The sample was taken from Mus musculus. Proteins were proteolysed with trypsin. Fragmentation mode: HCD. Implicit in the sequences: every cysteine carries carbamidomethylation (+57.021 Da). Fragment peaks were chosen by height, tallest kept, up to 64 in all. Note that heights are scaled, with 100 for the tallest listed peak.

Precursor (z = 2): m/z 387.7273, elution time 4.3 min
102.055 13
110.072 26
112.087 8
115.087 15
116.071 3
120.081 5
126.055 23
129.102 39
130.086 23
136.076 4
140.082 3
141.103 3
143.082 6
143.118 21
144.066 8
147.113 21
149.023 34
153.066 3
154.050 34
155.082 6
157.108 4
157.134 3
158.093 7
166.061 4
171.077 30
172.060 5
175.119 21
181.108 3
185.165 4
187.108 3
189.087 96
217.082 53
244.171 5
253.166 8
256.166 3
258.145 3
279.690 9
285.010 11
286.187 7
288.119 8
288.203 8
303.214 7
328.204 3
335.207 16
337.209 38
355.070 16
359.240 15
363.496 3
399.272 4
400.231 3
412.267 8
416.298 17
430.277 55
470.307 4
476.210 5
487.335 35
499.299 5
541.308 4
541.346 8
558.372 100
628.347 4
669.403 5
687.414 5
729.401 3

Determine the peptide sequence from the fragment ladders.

Precursor at m/z 387.7273 and 2+, hence neutral mass 773.440 Da.

y series read C-terminus first; origin at water plus a proton (19.018):
y1 147.113: +128.095 = K
y2 303.214: +156.101 = R
y3 416.298: +113.084 = L/I
y4 487.335: +71.037 = A
y5 558.372: +71.037 = A
y6 687.414: +129.042 = E
Last y ion to MH+: 87.03 = S

In the b series, reading runs from the N-terminus and begins at a proton (1.007):
b2 217.082: +216.075 = perhaps D + T, or E + S (order unknown)
b3 288.119: +71.037 = A
b? 628.347: +340.228 = an open gap
What remains between the final b ion and the whole peptide (MH+, less water)? 128.09 = K

The peptide in the match is SEAALRK, at 773.440 Da by calculation. Telling L from I takes more than these masses.

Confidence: 99%
What each peak is:
m/z 558.372: y5
m/z 189.087: a2
m/z 217.082: b2
m/z 129.102: y1-H2O
m/z 487.335: y4
m/z 130.086: y1-NH3
m/z 147.113: y1
m/z 416.298: y3
m/z 335.207: y6-H2O++
m/z 115.087: internal AA-CO
m/z 102.055: imm(E)
m/z 279.690: y5++
m/z 412.267: internal AALR
m/z 112.087: imm(R-NH3)
m/z 541.346: y5-NH3
m/z 288.119: b3
m/z 286.187: y2-NH3
m/z 303.214: y2
m/z 143.082: internal AA
m/z 669.403: y6-H2O
m/z 244.171: y4++
m/z 687.414: y6
m/z 470.307: y4-NH3
m/z 628.347: b6
m/z 399.272: y3-NH3
m/z 256.166: internal AAL